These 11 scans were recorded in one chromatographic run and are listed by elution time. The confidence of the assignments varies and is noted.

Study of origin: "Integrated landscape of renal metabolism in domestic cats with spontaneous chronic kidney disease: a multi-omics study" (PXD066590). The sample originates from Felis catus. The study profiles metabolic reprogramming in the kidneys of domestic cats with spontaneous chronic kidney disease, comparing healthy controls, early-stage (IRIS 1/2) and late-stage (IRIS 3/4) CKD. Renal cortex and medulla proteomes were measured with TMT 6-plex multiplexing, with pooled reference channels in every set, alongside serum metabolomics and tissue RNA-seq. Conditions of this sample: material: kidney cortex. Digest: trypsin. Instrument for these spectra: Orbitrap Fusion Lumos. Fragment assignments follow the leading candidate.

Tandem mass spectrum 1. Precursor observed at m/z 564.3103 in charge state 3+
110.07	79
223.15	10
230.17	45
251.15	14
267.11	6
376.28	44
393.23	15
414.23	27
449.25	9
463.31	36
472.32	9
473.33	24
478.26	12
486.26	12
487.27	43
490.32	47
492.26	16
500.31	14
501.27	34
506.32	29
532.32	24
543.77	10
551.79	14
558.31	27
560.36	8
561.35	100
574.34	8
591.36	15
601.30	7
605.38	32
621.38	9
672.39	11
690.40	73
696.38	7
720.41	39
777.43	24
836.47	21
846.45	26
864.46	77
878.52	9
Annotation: 110.07: Imm-H | 230.17: cleaved tag | 267.11: HE internal | 376.28: y(1) | 393.23: b(1) | 414.23: y(5)++ | 486.26: y(7)++ | 490.32: y(2) | 492.26: b(7)-H2O++ | 501.27: b(7)++ | 506.32: b(2) | 543.77: y(8)++ | 558.31: precursor-H2O+++ | 561.35: y(3) | 601.30: b(9)++ | 605.38: b(3) | 672.39: y(4)-H2O | 690.40: y(4) | 720.41: b(4) | 777.43: b(5) | 836.47: a(6) | 846.45: b(6)-H2O | 864.46: b(6)
Leading candidate: [TMT6plex]-YIVN[Deamidated]GSHEANK[TMT6plex] - 0.99
Precursor mass error: -0.1 ppm
Cleavages seen: 10 of 10
Protein's organism: Felis catus

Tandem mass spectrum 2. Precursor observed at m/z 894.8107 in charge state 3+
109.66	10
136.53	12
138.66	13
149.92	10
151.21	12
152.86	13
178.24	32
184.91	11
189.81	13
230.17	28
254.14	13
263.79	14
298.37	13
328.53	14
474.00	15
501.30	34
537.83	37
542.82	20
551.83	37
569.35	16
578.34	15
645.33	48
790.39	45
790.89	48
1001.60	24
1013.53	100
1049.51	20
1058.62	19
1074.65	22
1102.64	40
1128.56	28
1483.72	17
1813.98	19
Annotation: 230.17: cleaved tag | 501.30: b(5)++ | 542.82: b(6)-H2O++ | 551.83: b(6)++ | 645.33: y(6) | 790.39: y(15)++ | 790.89: y(15)++ isotope | 1001.60: b(5) | 1013.53: y(10) | 1074.65: a(6) | 1102.64: b(6) | 1128.56: y(11)
Leading candidate: [TMT6plex]-SK[TMT6plex]PTETPPEQN[Deamidated]GPLTPQASSR with an M+1 precursor - 0.75

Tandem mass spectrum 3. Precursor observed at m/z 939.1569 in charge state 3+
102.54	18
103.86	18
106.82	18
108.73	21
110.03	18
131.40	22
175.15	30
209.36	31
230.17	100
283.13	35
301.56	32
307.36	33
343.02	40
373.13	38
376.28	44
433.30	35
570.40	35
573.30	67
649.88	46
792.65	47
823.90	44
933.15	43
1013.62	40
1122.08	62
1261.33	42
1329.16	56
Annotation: 230.17: cleaved tag | 376.28: y(1) | 433.30: y(2) | 573.30: b(3) | 649.88: y(10)++ | 933.15: precursor-NH3+++ | 1013.62: y(8)
Leading candidate: [TMT6plex]-VEDSTPSAGEAQDREPEAGLLGK[TMT6plex] with an M+1 precursor - 0.60

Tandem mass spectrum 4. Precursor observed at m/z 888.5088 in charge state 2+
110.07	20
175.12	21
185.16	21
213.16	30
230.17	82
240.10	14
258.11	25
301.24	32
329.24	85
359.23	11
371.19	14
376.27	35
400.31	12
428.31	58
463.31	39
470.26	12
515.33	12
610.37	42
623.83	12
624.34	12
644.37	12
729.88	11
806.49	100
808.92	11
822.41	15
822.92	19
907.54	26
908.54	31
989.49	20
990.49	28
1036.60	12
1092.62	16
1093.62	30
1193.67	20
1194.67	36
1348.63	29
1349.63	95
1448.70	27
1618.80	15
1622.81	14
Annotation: 185.16: a(2) | 213.16: b(2) | 230.17: cleaved tag | 371.19: LEQ internal | 376.27: y(1) | 463.31: y(2) | 470.26: b(4) | 610.37: y(3) | 806.49: y(5) | 907.54: y(6) | 1092.62: y(8) | 1193.67: y(9)
Leading candidate: VLEQLTGQTPVFSK[TMT6plex] - 0.99
Precursor mass error: -0.1 ppm
Cleavages seen: 9 of 13
Protein's organism: Felis catus

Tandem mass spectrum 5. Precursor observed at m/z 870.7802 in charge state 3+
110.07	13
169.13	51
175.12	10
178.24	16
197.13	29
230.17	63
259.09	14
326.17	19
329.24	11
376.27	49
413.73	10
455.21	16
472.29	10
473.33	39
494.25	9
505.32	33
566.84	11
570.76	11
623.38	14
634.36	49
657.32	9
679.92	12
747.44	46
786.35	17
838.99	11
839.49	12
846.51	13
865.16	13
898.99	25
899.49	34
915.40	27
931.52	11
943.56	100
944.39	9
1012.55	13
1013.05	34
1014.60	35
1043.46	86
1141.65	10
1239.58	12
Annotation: 110.07: Imm-H | 169.13: PV-CO internal | 197.13: PV internal | 230.17: cleaved tag | 259.09: EE internal | 326.17: PVE internal | 376.27: y(1) | 455.21: PVEE internal | 472.29: y(6)++ | 494.25: b(4) | 505.32: y(2) | 570.76: b(9)++ | 634.36: y(3) | 657.32: b(5) | 747.44: y(4) | 786.35: b(6) | 846.51: y(5) | 915.40: b(7) | 943.56: y(6) | 1014.60: y(7) | 1043.46: b(8) | 1239.58: b(10)
Leading candidate: VWAHYEEQPVEEVAPVLEEK[TMT6plex] - 0.99
Precursor mass error: -1.1 ppm
Cleavages seen: 14 of 19
Protein's organism: Felis catus

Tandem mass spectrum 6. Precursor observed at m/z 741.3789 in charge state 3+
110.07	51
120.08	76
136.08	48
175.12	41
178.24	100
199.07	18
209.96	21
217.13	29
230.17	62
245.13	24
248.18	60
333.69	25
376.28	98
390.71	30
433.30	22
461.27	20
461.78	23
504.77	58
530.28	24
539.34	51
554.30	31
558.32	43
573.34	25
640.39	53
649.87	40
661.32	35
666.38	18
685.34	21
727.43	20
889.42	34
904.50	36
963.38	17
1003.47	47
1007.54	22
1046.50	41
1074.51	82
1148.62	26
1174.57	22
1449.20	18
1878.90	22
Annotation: 120.08: Imm-F | 136.08: Imm-Y | 230.17: cleaved tag | 376.28: y(1) | 530.28: b(3) | 539.34: y(2) | 640.39: y(3) | 661.32: b(4) | 889.42: b(6) | 904.50: y(5) | 1003.47: b(8) | 1074.51: b(9) | 1148.62: y(7)
Leading candidate: [TMT6plex]-GQN[Deamidated]MLDGGAPFYTTYK[TMT6plex] - 0.85 / [TMT6plex]-GQ[Deamidated]NMLDGGAPFYTTYK[TMT6plex] - 0.15
Precursor mass error: +0.8 ppm
Cleavages seen: 9 of 15
Protein's organism: Felis catus

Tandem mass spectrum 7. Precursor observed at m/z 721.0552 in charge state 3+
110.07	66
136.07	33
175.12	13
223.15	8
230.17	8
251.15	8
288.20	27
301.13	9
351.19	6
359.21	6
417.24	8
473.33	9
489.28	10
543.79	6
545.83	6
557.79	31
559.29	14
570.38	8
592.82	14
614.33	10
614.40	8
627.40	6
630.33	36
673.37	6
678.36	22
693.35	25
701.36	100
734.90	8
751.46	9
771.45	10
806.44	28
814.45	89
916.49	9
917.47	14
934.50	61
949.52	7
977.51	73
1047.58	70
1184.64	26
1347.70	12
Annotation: 110.07: Imm-H | 175.12: y(1) | 230.17: cleaved tag | 417.24: y(3) | 557.79: y(8)++ | 693.35: y(5) | 977.51: y(7)
Leading candidate: [TMT6plex]-AFLDRVDHRQFEIER with an M+1 precursor - 0.65

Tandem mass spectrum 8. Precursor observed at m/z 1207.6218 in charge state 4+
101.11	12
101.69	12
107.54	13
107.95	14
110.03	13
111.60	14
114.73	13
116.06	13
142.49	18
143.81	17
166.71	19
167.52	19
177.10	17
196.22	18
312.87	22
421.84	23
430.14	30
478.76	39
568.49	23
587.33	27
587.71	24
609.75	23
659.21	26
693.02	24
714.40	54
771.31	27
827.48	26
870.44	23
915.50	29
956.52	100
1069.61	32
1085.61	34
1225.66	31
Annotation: 430.14: DPC[Carbamidomethyl]G internal | 714.40: b(4) | 827.48: b(5) | 915.50: y(11)++ | 956.52: b(6) | 1069.61: b(7) | 1085.61: y(15)++ | 1225.66: b(9)-H2O
Leading candidate: [TMT6plex]-QIQDLEISSVEVDPC[Carbamidomethyl]GDAQAAAEGAVLGLYEYDDLK[TMT6plex]QK[TMT6plex] with an M+2 precursor - 0.55

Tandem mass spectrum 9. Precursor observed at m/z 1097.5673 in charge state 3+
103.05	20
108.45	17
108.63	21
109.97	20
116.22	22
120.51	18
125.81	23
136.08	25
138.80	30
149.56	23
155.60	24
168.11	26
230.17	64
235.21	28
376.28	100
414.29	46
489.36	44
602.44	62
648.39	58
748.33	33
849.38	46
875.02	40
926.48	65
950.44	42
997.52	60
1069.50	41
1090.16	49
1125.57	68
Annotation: 136.08: Imm-Y | 230.17: cleaved tag | 376.28: y(1) | 414.29: b(2) | 489.36: y(2) | 602.44: y(3) | 648.39: b(4) | 926.48: b(6) | 997.52: b(7) | 1125.57: b(8)
Leading candidate: [TMT6plex]-ALYAYDAQDTDELSFNANDIIDIIK[TMT6plex] with an M+1 precursor - 0.90
Cleavages seen: 8 of 24
Protein's organism: Felis catus

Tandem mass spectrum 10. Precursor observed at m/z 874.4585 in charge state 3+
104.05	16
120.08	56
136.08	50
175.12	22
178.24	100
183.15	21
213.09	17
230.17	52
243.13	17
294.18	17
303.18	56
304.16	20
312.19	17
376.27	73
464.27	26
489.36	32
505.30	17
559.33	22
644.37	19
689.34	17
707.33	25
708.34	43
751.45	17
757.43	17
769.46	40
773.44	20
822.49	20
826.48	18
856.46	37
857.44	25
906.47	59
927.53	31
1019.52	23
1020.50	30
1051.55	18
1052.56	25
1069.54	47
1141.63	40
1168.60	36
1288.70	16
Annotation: 120.08: Imm-F | 136.08: Imm-Y | 175.12: y(1) | 230.17: cleaved tag | 303.18: y(2) | 559.33: b(3) | 644.37: y(5) | 751.45: b(5)-H2O | 769.46: b(5) | 826.48: b(6) | 856.46: y(7) | 927.53: b(7) | 1019.52: y(8) | 1141.63: b(9) | 1288.70: b(10)
Leading candidate: [TMT6plex]-LESPLGTVDFLEAYPDILDQR with an M+1 precursor - 0.85
Cleavages seen: 11 of 20
Protein's organism: Felis catus

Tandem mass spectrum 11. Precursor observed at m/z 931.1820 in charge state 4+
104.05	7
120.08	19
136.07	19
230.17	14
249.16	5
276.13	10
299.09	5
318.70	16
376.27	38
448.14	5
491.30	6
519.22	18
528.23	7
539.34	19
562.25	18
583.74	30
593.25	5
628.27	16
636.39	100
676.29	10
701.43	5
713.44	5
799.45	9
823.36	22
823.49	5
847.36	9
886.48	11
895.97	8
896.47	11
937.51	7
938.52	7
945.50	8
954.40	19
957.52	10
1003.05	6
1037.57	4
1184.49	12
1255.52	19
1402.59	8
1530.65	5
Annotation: 104.05: Imm-M | 120.08: Imm-F | 136.07: Imm-Y | 230.17: cleaved tag | 276.13: FQ internal | 318.70: y(3)++ | 376.27: y(1) | 539.34: y(2) | 562.25: b(3) | 636.39: y(3) | 676.29: b(5) | 799.45: y(4) | 823.36: b(6) | 886.48: y(5) | 954.40: b(7) | 957.52: y(6) | 1184.49: b(9) | 1255.52: b(10) | 1402.59: b(11) | 1530.65: b(12)
Leading candidate: [TMT6plex]-GC[Carbamidomethyl]N[Deamidated]GGFMTEAFQYIIDNNGIDSEASYPYK[TMT6plex] with an M+1 precursor - 0.90
Cleavages seen: 14 of 28
Protein's organism: Felis catus